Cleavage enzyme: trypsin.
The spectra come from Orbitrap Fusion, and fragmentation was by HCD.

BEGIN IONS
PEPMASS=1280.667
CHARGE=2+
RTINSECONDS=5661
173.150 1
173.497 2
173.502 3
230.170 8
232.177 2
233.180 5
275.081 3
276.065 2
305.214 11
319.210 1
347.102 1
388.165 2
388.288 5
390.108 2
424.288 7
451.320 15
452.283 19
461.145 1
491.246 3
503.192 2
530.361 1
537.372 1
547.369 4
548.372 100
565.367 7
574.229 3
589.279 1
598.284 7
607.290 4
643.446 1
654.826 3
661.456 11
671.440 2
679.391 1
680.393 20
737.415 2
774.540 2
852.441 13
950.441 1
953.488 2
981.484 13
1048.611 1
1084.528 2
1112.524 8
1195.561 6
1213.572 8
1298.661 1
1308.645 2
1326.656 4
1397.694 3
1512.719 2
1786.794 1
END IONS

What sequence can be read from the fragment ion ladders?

Precursor m/z 1280.667, charge 2+, neutral mass 2559.319 Da.

y ladder, starting at 19.018 for water plus a proton, read from the C-terminus:
y1 451.320: +432.302 = K(+304.21)
y2 548.372: +97.052 = P
y3 661.456: +113.084 = L/I
y4 774.540: +113.084 = L/I
y6 1048.611: +274.071 = a mass that would fit C(+57.02) + N
What remains between the final y ion and the whole peptide (MH+)? 1511.72 = a stretch that the mass alone does not identify

The b ions, taken from the N-terminus, build up from a proton (1.007):
b1 452.283: +451.276 = F with the terminal +304.21
b2 565.367: +113.084 = L/I
b3 680.393: +115.026 = D
b4 737.415: +57.022 = G
b5 852.441: +115.026 = D
b6 981.484: +129.043 = E
b7 1112.524: +131.040 = M
b8 1213.572: +101.048 = T
b9 1326.656: +113.084 = L/I
b10 1397.694: +71.038 = A
b11 1512.719: +115.025 = D
b13 1786.794: +274.075 = a mass that would fit C(+57.02) + N

Combined: (+304.21)-FLDGDEMTLAD[274.075]LLPK(+304.21). These steps give only the mass of each gap. L is written for L/I.

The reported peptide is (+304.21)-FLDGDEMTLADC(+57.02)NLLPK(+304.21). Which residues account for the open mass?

- C(+57.02)N: calculated 274.074, observed 274.075
The peptide's calculated mass is 2559.321 Da.

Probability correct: 99%
Peak identities:
- y1 +K(+304.21), 451.320
- y2 +P, 548.372
- y3 +L, 661.456
- y4 +L, 774.540
- y6 +C(+57.02)N, 1048.611
- b1 +(+304.21)-F, 452.283
- b2 +L, 565.367
- b3 +D, 680.393
- b4 +G, 737.415
- b5 +D, 852.441
- b6 +E, 981.484
- b7 +M, 1112.524
- b8 +T, 1213.572
- b9 +L, 1326.656
- b10 +A, 1397.694
- b11 +D, 1512.719
- b13 +C(+57.02)N, 1786.794
- y2-H2O, 530.361
- y3-H2O, 643.446
- b8-H2O, 1195.561
- b9-H2O, 1308.645
- a1, 424.288
- a2, 537.372
- a6, 953.488
- a7, 1084.528
- a9, 1298.661
- internal C(+57.02)N, 275.081
- internal DC(+57.02), 276.065
- internal ADC(+57.02), 347.102
- internal C(+57.02)NL, 388.165
- internal DC(+57.02)N, 390.108
- internal ADC(+57.02)N, 461.145
- internal DC(+57.02)NL, 503.192
- intact tag, 305.214